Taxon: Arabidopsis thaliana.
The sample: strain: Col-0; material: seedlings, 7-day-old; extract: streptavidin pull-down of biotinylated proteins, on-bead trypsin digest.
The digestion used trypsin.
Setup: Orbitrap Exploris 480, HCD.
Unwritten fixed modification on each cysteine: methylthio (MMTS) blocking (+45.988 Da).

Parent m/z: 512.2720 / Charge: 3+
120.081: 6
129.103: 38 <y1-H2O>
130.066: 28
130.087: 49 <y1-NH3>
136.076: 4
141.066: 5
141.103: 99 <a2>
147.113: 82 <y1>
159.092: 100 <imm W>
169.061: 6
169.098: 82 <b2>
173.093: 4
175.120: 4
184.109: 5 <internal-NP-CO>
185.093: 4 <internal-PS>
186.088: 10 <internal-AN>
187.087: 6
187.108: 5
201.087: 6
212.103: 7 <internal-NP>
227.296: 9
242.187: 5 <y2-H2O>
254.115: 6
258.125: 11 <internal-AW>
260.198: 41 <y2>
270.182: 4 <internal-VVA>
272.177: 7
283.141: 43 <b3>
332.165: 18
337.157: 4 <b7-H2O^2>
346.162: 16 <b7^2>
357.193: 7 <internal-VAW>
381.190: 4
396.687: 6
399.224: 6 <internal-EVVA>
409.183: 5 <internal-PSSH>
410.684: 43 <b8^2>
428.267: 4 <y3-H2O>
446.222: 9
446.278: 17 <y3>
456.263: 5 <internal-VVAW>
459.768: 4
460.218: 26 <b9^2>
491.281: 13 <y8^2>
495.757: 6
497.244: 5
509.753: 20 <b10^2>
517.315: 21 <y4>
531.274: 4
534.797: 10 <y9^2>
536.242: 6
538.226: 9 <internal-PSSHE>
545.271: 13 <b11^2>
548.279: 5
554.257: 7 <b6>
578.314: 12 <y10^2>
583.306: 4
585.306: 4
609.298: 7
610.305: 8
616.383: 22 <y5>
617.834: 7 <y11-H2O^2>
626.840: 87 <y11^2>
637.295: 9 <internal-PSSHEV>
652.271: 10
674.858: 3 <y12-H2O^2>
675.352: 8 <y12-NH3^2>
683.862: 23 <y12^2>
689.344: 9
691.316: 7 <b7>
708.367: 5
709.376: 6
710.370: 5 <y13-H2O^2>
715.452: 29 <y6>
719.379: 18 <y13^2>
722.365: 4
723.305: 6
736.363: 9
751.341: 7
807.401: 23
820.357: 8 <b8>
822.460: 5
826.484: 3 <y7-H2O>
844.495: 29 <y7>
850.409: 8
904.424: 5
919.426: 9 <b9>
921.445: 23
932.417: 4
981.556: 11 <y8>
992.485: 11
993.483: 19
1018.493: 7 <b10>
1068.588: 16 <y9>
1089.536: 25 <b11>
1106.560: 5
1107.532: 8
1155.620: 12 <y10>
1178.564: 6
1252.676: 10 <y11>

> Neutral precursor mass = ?
Take the m/z, subtract 1.00728, multiply what remains by 3, and you get 1533.794 Da.

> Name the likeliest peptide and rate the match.
PANPSSHEVVAWIK (confidence 99%)